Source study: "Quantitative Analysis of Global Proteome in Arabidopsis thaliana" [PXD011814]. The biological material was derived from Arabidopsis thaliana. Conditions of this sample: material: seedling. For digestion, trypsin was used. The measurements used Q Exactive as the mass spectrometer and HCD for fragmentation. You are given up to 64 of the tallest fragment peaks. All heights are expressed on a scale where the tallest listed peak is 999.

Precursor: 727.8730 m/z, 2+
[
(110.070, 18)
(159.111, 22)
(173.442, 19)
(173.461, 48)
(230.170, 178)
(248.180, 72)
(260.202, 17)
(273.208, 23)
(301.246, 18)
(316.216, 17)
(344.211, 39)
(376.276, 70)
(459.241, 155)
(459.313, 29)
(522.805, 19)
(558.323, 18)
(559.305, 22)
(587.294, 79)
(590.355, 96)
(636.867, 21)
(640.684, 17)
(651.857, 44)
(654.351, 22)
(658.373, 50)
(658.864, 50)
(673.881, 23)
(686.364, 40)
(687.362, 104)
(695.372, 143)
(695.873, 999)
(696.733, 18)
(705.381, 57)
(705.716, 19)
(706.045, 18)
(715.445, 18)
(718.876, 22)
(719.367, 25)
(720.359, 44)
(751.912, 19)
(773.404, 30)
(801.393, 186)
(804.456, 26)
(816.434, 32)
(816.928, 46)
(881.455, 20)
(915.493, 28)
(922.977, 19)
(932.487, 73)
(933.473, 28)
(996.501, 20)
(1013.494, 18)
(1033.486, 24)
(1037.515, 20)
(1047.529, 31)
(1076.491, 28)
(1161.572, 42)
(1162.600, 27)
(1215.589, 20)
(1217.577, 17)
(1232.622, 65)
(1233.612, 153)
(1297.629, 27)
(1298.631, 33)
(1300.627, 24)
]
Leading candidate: [TMT6plex]-NDQVDM[Oxidation]MK[TMT6plex]
Posterior probability: 0.55
Competing matches: [TMT6plex]-NDQVDMM[Oxidation]K[TMT6plex] (prob. 0.45)
The doubt is over which residue is modified.
Neutral mass: 1453.731 Da
Fragment assignments, taking the likeliest candidate: y1 +K[TMT6plex] at 376.276, y3 +M[Oxidation]M at 654.351, y6 +QVD at 996.501, b1 +[TMT6plex]-N at 344.211, b2 +D at 459.241, b3 +Q at 587.294, b4 +V at 686.364, b5 +D at 801.393, y3-CH4SO at 590.355, y4-CH4SO at 705.381, y7-CH4SO at 1047.529, a1 at 316.216, a3 at 559.305, a4 at 658.373, precursor-CH4SO²⁺ at 695.873, precursor-H2O²⁺ at 718.876, precursor-NH3²⁺ at 719.367, cleaved tag at 230.170